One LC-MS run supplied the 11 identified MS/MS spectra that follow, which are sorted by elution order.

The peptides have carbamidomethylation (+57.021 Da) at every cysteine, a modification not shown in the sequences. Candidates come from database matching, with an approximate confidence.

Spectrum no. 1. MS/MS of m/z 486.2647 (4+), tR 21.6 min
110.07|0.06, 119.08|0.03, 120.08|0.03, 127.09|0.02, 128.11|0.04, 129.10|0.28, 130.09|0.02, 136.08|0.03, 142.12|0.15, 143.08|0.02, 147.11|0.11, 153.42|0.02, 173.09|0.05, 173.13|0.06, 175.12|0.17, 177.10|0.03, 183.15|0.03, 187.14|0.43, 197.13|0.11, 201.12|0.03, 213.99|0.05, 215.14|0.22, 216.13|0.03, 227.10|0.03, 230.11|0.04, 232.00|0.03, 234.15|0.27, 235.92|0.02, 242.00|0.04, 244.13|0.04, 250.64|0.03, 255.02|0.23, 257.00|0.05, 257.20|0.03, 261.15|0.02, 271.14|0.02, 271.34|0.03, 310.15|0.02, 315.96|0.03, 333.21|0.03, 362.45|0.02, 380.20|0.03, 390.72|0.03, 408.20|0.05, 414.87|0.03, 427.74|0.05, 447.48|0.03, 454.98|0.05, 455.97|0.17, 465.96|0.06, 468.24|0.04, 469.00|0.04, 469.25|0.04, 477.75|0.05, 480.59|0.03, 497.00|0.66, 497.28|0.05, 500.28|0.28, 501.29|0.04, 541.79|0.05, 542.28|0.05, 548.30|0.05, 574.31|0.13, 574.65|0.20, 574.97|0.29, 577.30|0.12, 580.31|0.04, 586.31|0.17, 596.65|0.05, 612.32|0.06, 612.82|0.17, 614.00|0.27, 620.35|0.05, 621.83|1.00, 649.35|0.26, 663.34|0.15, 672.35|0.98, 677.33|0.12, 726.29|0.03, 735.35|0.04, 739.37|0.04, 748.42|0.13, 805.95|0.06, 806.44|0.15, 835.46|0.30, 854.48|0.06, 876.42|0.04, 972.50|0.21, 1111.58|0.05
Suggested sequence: LTDRITAAQHSVTGSAVSK
Conf.: firm, 99%
Marked peaks: 147.11 (y1) | 234.15 (y2) | 333.21 (y3) | 548.30 (y6) | 649.35 (y7) | 748.42 (y8) | 835.46 (y9) | 972.50 (y10) | 586.31 (y12++) | 621.83 (y13++) | 672.35 (y14++) | 215.14 (b2) | 129.10 (y1-H2O) | 130.09 (y1-NH3) | 216.13 (y2-H2O) | 477.75 (y10-H2O++) | 541.79 (y11-H2O++) | 542.28 (y11-NH3++) | 577.30 (y12-H2O++) | 612.82 (y13-H2O++) | 663.34 (y14-H2O++) | 197.13 (b2-H2O) | 187.14 (a2) | 143.08 (int. AA) | 173.09 (int. TA) | 173.13 (int. VT-CO) | 201.12 (int. VT) | 244.13 (int. TAA) | 271.14 (int. AAQ) | 408.20 (int. AAQH) | 110.07 (Imm-H)

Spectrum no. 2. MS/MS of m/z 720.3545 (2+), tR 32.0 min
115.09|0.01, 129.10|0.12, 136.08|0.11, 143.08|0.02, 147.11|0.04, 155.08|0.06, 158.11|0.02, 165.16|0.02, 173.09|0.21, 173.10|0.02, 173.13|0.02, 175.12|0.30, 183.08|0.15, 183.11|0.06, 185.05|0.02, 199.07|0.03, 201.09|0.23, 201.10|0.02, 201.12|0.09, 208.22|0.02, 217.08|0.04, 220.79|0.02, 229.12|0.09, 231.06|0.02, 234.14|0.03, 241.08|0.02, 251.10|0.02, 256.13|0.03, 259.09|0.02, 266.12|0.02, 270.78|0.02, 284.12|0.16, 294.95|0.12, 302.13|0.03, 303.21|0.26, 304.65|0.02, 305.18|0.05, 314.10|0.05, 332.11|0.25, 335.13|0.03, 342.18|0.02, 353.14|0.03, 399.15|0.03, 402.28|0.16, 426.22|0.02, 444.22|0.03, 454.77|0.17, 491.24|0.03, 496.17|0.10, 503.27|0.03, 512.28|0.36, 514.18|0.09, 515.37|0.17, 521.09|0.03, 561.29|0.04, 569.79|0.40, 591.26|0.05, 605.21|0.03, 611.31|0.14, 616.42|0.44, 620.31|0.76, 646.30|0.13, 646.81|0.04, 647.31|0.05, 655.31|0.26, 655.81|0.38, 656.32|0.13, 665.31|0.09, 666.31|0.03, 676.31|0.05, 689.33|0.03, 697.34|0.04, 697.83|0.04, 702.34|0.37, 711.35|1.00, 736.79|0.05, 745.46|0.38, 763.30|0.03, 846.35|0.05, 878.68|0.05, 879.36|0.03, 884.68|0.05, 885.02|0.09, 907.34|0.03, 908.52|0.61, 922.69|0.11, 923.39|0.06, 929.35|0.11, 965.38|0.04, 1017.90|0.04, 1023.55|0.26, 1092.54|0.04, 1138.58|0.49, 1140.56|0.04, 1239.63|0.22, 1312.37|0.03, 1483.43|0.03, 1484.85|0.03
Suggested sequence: EATN(+0.98)DYETLVKR
Conf.: firm, 99%
Marked peaks: 175.12 (y1) | 303.21 (y2) | 402.28 (y3) | 515.37 (y4) | 616.42 (y5) | 745.46 (y6) | 908.52 (y7) | 454.77 (y7++) | 1023.55 (y8) | 512.28 (y8++) | 1138.58 (y9) | 569.79 (y9++) | 1239.63 (y10) | 620.31 (y10++) | 201.09 (b2) | 302.13 (b3) | 503.27 (y8-H2O++) | 611.31 (y10-H2O++) | 183.08 (b2-H2O) | 284.12 (b3-H2O) | 399.15 (b4-H2O) | 514.18 (b5-H2O) | 907.34 (b8-H2O) | 173.09 (a2) | 711.35 (precursor-H2O++) | 199.07 (int. TN(+0.98)-H2O) | 217.08 (int. TN(+0.98)) | 231.06 (int. N(+0.98)D) | 314.10 (int. TN(+0.98)D-H2O) | 332.11 (int. TN(+0.98)D) | 136.08 (Imm-Y)

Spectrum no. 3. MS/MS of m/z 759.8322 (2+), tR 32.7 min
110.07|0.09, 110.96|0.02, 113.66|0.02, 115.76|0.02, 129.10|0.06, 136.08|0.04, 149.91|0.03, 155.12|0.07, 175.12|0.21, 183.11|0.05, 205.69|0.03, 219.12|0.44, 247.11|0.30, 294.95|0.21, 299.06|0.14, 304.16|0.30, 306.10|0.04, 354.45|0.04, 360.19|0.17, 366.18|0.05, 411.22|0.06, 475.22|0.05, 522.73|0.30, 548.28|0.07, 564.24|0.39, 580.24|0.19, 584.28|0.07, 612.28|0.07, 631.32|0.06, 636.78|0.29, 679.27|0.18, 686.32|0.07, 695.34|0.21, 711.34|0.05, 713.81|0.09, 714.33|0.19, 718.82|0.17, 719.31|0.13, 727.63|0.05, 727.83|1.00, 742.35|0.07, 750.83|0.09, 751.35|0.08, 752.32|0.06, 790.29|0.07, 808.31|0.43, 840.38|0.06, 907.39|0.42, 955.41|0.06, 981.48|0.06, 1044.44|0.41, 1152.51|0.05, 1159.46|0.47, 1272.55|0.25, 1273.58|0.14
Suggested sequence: M(+15.99)VLDHVEDMEER
Conf.: firm, 99%
Marked peaks: 175.12 (y1) | 304.16 (y2) | 564.24 (y4) | 679.27 (y5) | 808.31 (y6) | 907.39 (y7) | 1044.44 (y8) | 522.73 (y8++) | 1159.46 (y9) | 580.24 (y9++) | 1272.55 (y10) | 636.78 (y10++) | 686.32 (y11++) | 247.11 (b2) | 360.19 (b3) | 475.22 (b4) | 612.28 (b5) | 711.34 (b6) | 840.38 (b7) | 955.41 (b8) | 790.29 (y6-H2O) | 183.11 (b2-CH4SO) | 411.22 (b4-CH4SO) | 548.28 (b5-CH4SO) | 219.12 (a2) | 584.28 (a5) | 727.83 (precursor-CH4SO++) | 750.83 (precursor-H2O++) | 366.18 (int. LDH) | 110.07 (Imm-H)

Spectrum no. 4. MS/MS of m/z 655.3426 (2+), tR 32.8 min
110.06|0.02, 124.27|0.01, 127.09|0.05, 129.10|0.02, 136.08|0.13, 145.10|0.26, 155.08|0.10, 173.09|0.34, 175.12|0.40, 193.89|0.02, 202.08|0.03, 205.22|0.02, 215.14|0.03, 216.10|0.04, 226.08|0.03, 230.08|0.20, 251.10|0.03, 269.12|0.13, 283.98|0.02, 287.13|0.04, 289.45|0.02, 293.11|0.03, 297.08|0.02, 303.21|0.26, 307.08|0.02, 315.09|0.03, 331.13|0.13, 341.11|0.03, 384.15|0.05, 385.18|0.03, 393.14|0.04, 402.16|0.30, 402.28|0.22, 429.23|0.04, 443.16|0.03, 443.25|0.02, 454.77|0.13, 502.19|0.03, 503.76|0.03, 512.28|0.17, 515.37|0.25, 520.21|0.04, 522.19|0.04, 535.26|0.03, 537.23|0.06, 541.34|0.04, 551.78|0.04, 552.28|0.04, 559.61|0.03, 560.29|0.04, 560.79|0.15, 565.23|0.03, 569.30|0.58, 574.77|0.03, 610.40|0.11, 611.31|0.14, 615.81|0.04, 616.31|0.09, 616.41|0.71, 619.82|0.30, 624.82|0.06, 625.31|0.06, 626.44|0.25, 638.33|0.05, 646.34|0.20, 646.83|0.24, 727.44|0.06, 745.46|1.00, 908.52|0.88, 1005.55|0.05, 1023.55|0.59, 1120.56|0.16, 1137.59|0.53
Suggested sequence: ATNDYETLVKR
Conf.: firm, 99%
Marked peaks: 175.12 (y1) | 303.21 (y2) | 402.28 (y3) | 515.37 (y4) | 616.41 (y5) | 745.46 (y6) | 908.52 (y7) | 454.77 (y7++) | 1023.55 (y8) | 512.28 (y8++) | 1137.59 (y9) | 569.30 (y9++) | 619.82 (y10++) | 173.09 (b2) | 287.13 (b3) | 402.16 (b4) | 565.23 (b5) | 727.44 (y6-H2O) | 1005.55 (y8-H2O) | 503.76 (y8-NH3++) | 1120.56 (y9-NH3) | 560.29 (y9-H2O++) | 560.79 (y9-NH3++) | 611.31 (y10-NH3++) | 155.08 (b2-H2O) | 269.12 (b3-H2O) | 384.15 (b4-H2O) | 145.10 (a2) | 537.23 (a5) | 646.34 (precursor-H2O++) | 646.83 (precursor-NH3++) | 202.08 (int. ND-CO) | 215.14 (int. TL) | 216.10 (int. TN) | 230.08 (int. ND) | 293.11 (int. YE) | 331.13 (int. TND) | 393.14 (int. NDY) | 443.25 (int. ETLV) | 522.19 (int. NDYE) | 136.08 (Imm-Y)

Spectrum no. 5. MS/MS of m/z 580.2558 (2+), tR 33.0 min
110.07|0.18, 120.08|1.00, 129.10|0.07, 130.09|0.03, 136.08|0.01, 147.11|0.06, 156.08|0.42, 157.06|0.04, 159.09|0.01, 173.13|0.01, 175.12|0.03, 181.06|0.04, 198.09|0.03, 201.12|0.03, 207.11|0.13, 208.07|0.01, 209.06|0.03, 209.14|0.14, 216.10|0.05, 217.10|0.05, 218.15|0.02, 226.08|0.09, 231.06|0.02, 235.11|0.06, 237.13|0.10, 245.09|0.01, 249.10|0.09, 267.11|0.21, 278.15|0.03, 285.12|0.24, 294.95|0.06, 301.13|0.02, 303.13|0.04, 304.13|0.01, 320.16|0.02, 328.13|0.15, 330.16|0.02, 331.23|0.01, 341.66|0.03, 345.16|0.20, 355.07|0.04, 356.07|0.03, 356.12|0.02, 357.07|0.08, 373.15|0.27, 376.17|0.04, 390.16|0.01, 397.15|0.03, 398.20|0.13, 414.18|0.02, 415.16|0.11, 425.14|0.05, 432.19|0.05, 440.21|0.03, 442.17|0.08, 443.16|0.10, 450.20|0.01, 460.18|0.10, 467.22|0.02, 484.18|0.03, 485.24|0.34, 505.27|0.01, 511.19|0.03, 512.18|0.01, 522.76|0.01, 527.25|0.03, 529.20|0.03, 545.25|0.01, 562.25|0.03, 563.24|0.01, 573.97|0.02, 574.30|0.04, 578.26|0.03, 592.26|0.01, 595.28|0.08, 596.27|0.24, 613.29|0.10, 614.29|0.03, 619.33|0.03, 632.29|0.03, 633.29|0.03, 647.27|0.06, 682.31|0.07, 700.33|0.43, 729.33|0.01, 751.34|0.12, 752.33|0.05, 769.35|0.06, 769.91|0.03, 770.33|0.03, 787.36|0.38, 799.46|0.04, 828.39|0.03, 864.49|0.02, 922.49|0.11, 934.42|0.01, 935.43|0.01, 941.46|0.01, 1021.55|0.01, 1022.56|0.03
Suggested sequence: (-17.03)-QNFSSQSLEH
Conf.: firm, 99%
Marked peaks: 156.08 (y1) | 285.12 (y2) | 398.20 (y3) | 485.24 (y4) | 613.29 (y5) | 700.33 (y6) | 787.36 (y7) | 934.42 (y8) | 226.08 (b2) | 373.15 (b3) | 460.18 (b4) | 267.11 (y2-H2O) | 467.22 (y4-H2O) | 595.28 (y5-H2O) | 596.27 (y5-NH3) | 682.31 (y6-H2O) | 341.66 (y6-H2O++) | 769.35 (y7-H2O) | 770.33 (y7-NH3) | 208.07 (b2-H2O) | 209.06 (b2-NH3) | 356.12 (b3-NH3) | 442.17 (b4-H2O) | 443.16 (b4-NH3) | 529.20 (b5-H2O) | 198.09 (a2) | 345.16 (a3) | 432.19 (a4) | 173.13 (int. SL-CO) | 201.12 (int. SL) | 207.11 (int. FS-CO) | 216.10 (int. SQ) | 217.10 (int. FS-H2O) | 235.11 (int. FS) | 303.13 (int. SSQ) | 330.16 (int. SLE) | 390.16 (int. SSQS) | 450.20 (int. FSSQ) | 110.07 (Imm-H) | 120.08 (Imm-F) | 935.43 (y8 M+1)

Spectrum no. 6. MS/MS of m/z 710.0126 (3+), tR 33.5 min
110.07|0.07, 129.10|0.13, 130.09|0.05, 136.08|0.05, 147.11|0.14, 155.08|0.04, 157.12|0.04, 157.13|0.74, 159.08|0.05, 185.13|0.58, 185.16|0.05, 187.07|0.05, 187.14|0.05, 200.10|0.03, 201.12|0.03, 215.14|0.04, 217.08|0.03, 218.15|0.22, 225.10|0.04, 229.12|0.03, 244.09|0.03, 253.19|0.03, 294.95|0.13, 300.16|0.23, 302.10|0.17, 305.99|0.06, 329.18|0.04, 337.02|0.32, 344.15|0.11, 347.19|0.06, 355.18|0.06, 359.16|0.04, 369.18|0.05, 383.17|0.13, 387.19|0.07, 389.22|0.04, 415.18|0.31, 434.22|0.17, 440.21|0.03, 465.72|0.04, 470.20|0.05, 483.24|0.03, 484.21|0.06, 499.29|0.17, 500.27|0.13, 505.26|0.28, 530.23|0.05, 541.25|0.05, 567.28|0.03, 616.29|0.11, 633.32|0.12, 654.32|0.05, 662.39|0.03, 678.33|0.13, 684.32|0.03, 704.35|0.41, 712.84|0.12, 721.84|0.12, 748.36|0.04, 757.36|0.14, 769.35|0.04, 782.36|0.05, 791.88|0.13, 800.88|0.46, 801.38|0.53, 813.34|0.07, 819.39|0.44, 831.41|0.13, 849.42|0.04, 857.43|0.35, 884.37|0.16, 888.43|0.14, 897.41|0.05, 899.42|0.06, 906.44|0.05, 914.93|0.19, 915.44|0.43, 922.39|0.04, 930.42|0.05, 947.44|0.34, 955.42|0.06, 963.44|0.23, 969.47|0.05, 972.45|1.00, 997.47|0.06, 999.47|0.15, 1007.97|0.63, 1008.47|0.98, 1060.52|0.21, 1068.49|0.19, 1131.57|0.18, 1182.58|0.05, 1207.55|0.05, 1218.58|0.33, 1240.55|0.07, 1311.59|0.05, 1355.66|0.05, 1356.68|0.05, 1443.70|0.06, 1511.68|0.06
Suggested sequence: IADDLSASHSALQDAQASEAK
Conf.: firm, 99%
Marked peaks: 147.11 (y1) | 218.15 (y2) | 347.19 (y3) | 434.22 (y4) | 505.26 (y5) | 633.32 (y6) | 704.35 (y7) | 819.39 (y8) | 947.44 (y9) | 1131.57 (y11) | 1218.58 (y12) | 1355.66 (y13) | 678.33 (y13++) | 721.84 (y14++) | 757.36 (y15++) | 800.88 (y16++) | 857.43 (y17++) | 914.93 (y18++) | 972.45 (y19++) | 1007.97 (y20++) | 185.13 (b2) | 300.16 (b3) | 415.18 (b4) | 997.47 (b10) | 1068.49 (b11) | 712.84 (b14++) | 748.36 (b15++) | 129.10 (y1-H2O) | 130.09 (y1-NH3) | 201.12 (y2-NH3) | 329.18 (y3-H2O) | 616.29 (y6-NH3) | 801.38 (y8-H2O) | 930.42 (y9-NH3) | 791.88 (y16-H2O++) | 963.44 (y19-H2O++) | 999.47 (y20-NH3++) | 157.13 (a2) | 387.19 (a4) | 969.47 (a10) | 159.08 (int. SA) | 187.07 (int. AD) | 200.10 (int. AQ) | 217.08 (int. SE) | 225.10 (int. SH) | 229.12 (int. DL) | 244.09 (int. QD) | 302.10 (int. ADD) | 344.15 (int. DDL) | 359.16 (int. ASEA) | 383.17 (int. SASH) | 110.07 (Imm-H) | 1008.47 (y20++ M+1)

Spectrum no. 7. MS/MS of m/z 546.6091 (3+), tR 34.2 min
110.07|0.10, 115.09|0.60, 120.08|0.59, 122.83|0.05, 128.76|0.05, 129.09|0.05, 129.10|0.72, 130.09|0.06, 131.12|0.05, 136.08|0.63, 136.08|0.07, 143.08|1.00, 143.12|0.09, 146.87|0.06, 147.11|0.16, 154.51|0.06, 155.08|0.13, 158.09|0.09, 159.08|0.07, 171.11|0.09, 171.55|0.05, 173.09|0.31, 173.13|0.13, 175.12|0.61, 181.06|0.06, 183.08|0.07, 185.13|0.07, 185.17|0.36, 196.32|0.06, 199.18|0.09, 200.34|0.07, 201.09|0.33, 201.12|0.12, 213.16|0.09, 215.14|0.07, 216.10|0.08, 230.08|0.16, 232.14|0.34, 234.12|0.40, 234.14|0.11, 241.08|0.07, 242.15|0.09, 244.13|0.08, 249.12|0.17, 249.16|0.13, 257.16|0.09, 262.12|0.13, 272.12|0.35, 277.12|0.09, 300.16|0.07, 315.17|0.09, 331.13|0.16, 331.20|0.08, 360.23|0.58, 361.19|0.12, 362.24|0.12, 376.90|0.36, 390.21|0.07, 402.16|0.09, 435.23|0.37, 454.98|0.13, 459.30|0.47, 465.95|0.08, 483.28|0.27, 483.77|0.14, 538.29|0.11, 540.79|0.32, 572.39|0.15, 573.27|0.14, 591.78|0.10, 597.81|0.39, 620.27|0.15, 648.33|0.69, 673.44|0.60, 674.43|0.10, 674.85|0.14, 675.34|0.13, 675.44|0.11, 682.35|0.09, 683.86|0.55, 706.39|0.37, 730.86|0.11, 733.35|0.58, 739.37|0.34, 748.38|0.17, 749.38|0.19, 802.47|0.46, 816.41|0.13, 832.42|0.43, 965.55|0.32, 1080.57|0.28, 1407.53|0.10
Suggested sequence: AAEATNDYETLVKRG
Conf.: firm, 99%
Marked peaks: 232.14 (y2) | 360.23 (y3) | 459.30 (y4) | 572.39 (y5) | 673.44 (y6) | 802.47 (y7) | 965.55 (y8) | 483.28 (y8++) | 1080.57 (y9) | 540.79 (y9++) | 597.81 (y10++) | 648.33 (y11++) | 683.86 (y12++) | 748.38 (y13++) | 143.08 (b2) | 272.12 (b3) | 674.85 (y12-H2O++) | 675.34 (y12-NH3++) | 739.37 (y13-H2O++) | 115.09 (a2) | 244.13 (a3) | 155.08 (int. AT-H2O) | 173.09 (int. AT) | 183.08 (int. AE-H2O) | 185.17 (int. LV-CO) | 201.09 (int. AE) | 213.16 (int. LV) | 215.14 (int. TL) | 216.10 (int. TN) | 230.08 (int. ND) | 331.13 (int. TND) | 402.16 (int. ATND) | 136.08 (Imm-Y)

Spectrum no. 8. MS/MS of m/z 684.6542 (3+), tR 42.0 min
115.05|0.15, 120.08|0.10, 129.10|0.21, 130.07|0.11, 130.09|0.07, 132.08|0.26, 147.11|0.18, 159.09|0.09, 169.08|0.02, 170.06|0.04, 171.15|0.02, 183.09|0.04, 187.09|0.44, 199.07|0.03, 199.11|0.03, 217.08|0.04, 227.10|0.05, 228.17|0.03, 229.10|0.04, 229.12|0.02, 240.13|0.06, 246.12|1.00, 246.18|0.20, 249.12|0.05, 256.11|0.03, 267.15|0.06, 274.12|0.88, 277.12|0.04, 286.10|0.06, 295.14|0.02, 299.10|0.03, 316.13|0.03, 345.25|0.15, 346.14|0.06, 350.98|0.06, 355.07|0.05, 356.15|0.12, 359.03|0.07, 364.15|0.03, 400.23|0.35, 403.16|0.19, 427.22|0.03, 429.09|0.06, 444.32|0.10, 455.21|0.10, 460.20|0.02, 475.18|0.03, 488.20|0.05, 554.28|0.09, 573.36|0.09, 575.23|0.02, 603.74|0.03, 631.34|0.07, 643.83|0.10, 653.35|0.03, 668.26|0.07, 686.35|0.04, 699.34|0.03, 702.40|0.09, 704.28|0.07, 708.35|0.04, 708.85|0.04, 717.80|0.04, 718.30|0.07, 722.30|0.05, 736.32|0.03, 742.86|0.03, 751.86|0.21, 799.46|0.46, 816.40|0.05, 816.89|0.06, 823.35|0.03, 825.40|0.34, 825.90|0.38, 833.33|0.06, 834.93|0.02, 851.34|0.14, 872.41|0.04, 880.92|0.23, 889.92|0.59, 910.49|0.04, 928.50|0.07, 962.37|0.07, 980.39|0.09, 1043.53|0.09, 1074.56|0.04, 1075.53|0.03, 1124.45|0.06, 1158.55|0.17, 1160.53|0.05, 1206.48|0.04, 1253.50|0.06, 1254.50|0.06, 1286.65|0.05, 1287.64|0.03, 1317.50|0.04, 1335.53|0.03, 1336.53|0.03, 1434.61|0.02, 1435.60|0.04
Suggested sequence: SWEFSEKDDEPEEVVVK
Conf.: firm, 99%
Marked peaks: 147.11 (y1) | 246.18 (y2) | 345.25 (y3) | 444.32 (y4) | 573.36 (y5) | 702.40 (y6) | 799.46 (y7) | 400.23 (y7++) | 928.50 (y8) | 1043.53 (y9) | 1158.55 (y10) | 1286.65 (y11) | 643.83 (y11++) | 708.35 (y12++) | 751.86 (y13++) | 825.40 (y14++) | 889.92 (y15++) | 274.12 (b2) | 403.16 (b3) | 1124.45 (b9) | 1253.50 (b10) | 129.10 (y1-H2O) | 130.09 (y1-NH3) | 228.17 (y2-H2O) | 910.49 (y8-H2O) | 699.34 (y12-H2O++) | 742.86 (y13-H2O++) | 816.89 (y14-NH3++) | 880.92 (y15-H2O++) | 256.11 (b2-H2O) | 246.12 (a2) | 199.07 (int. SE-H2O) | 199.11 (int. EP-CO) | 217.08 (int. SE) | 227.10 (int. EP) | 229.12 (int. EV) | 249.12 (int. EF-CO) | 277.12 (int. EF) | 316.13 (int. WE) | 346.14 (int. EFS-H2O) | 356.15 (int. EPE) | 364.15 (int. EFS) | 455.21 (int. PEEV) | 460.20 (int. SEKD) | 488.20 (int. EKDD) | 554.28 (int. PEEVV) | 653.35 (int. PEEVVV) | 120.08 (Imm-F) | 159.09 (Imm-W) | 708.85 (y12++ M+1) | 825.90 (y14++ M+1) | 1254.50 (b10 M+1)

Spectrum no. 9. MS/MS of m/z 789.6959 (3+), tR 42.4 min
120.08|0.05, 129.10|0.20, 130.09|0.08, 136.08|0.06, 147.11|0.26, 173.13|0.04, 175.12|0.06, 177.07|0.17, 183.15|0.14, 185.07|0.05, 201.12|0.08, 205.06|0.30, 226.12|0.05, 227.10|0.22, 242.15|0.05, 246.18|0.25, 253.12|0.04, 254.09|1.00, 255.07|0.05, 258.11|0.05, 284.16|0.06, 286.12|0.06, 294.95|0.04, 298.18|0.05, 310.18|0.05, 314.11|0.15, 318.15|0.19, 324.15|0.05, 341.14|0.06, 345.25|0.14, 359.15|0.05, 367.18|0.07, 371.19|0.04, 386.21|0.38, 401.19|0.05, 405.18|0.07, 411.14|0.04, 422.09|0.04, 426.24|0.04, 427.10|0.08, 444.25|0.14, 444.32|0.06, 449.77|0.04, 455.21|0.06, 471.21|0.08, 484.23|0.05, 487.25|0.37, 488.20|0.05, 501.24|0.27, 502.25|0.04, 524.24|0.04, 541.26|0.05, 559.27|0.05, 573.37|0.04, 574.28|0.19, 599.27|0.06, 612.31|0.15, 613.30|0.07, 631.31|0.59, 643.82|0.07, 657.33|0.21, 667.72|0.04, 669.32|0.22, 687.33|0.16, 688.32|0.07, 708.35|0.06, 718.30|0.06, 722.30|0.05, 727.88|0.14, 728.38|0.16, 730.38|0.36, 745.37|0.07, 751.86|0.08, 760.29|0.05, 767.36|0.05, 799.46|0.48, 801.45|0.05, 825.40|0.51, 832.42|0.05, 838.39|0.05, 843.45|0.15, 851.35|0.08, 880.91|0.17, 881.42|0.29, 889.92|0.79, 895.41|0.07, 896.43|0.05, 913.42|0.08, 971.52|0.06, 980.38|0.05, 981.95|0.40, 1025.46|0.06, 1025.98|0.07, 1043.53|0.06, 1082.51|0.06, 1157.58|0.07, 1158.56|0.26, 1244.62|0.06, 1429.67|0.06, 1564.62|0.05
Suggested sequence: (+42.01)-CLSWEFSEKDDEPEEVVVK
Conf.: firm, 99%
Marked peaks: 147.11 (y1) | 246.18 (y2) | 345.25 (y3) | 173.13 (y3++) | 444.32 (y4) | 799.46 (y7) | 1043.53 (y9) | 1158.56 (y10) | 643.82 (y11++) | 708.35 (y12++) | 751.86 (y13++) | 825.40 (y14++) | 889.92 (y15++) | 129.10 (y1-H2O) | 130.09 (y1-NH3) | 880.91 (y15-H2O++) | 359.15 (int. KDD) | 455.21 (int. PEEV) | 488.20 (int. EKDD) | 120.08 (Imm-F) | 881.42 (y15-H2O++ M+1)

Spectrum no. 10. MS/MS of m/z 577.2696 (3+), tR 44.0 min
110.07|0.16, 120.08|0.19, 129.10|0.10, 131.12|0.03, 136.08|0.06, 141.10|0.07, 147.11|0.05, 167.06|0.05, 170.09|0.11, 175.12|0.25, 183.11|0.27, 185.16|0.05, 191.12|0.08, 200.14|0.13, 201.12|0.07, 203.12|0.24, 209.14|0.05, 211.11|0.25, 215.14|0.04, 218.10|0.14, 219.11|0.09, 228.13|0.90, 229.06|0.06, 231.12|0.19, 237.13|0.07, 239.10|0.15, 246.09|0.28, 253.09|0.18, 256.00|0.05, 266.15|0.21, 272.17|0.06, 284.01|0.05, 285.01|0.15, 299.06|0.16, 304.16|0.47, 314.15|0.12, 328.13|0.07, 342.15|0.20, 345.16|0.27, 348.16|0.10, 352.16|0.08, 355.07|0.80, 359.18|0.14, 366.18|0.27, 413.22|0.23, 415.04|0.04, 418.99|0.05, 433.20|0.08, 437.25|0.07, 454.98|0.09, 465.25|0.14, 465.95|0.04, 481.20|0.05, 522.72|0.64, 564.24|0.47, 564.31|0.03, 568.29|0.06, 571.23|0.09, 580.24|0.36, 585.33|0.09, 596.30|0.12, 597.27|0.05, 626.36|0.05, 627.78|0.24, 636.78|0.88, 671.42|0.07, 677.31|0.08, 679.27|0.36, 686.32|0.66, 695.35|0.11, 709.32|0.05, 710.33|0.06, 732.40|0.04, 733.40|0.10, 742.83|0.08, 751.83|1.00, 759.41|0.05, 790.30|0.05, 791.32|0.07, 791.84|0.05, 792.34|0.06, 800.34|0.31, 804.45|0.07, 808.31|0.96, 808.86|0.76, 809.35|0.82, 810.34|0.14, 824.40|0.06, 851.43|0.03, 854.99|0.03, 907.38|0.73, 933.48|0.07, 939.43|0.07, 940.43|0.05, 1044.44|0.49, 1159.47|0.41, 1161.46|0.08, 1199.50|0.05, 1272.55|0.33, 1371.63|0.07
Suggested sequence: INMVLDHVEDMEER
Conf.: firm, 99%
Marked peaks: 175.12 (y1) | 304.16 (y2) | 433.20 (y3) | 564.24 (y4) | 679.27 (y5) | 808.31 (y6) | 907.38 (y7) | 1044.44 (y8) | 522.72 (y8++) | 1159.47 (y9) | 580.24 (y9++) | 1272.55 (y10) | 636.78 (y10++) | 1371.63 (y11) | 686.32 (y11++) | 751.83 (y12++) | 808.86 (y13++) | 228.13 (b2) | 359.18 (b3) | 790.30 (y6-H2O) | 571.23 (y9-H2O++) | 627.78 (y10-H2O++) | 677.31 (y11-H2O++) | 742.83 (y12-H2O++) | 800.34 (y13-NH3++) | 211.11 (b2-NH3) | 342.15 (b3-NH3) | 200.14 (a2) | 203.12 (int. MV-CO) | 209.14 (int. HV-CO) | 218.10 (int. NM-CO) | 231.12 (int. MV) | 237.13 (int. HV) | 246.09 (int. NM) | 253.09 (int. DH) | 345.16 (int. NMV) | 352.16 (int. DHV) | 366.18 (int. LDH) | 465.25 (int. VLDH) | 481.20 (int. DHVE) | 110.07 (Imm-H)

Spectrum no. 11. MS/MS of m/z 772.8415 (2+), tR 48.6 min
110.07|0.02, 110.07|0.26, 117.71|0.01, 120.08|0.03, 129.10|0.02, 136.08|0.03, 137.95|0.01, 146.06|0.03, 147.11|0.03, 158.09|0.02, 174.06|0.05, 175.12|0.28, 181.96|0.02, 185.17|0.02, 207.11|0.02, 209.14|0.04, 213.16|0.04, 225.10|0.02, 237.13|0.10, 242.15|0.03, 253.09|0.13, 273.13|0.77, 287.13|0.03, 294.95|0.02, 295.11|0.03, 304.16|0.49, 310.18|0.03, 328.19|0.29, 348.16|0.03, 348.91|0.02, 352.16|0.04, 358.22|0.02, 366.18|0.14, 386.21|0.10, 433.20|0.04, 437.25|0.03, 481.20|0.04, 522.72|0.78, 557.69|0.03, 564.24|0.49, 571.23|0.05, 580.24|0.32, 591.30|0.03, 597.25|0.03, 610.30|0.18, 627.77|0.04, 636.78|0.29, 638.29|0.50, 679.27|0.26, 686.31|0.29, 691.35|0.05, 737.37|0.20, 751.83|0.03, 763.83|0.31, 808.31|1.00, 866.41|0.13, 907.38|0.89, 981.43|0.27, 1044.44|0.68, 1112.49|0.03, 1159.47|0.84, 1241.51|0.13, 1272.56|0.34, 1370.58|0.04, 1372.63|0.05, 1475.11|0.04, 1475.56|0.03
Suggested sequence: (+42.01)-MVLDHVEDMEER
Conf.: firm, 99%
Marked peaks: 175.12 (y1) | 304.16 (y2) | 433.20 (y3) | 564.24 (y4) | 679.27 (y5) | 808.31 (y6) | 907.38 (y7) | 1044.44 (y8) | 522.72 (y8++) | 1159.47 (y9) | 580.24 (y9++) | 1272.56 (y10) | 636.78 (y10++) | 686.31 (y11++) | 174.06 (b1) | 273.13 (b2) | 386.21 (b3) | 638.29 (b5) | 737.37 (b6) | 866.41 (b7) | 981.43 (b8) | 1241.51 (b10) | 158.09 (y1-NH3) | 287.13 (y2-NH3) | 571.23 (y9-H2O++) | 627.77 (y10-H2O++) | 146.06 (a1) | 358.22 (a3) | 610.30 (a5) | 763.83 (precursor-H2O++) | 185.17 (int. VL-CO) | 209.14 (int. HV-CO) | 213.16 (int. VL) | 225.10 (int. DH-CO) | 237.13 (int. HV) | 253.09 (int. DH) | 328.19 (int. VLD) | 352.16 (int. DHV) | 366.18 (int. LDH) | 481.20 (int. DHVE) | 110.07 (Imm-H)

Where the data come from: Sample from Homo sapiens. Fragmentation method: HCD.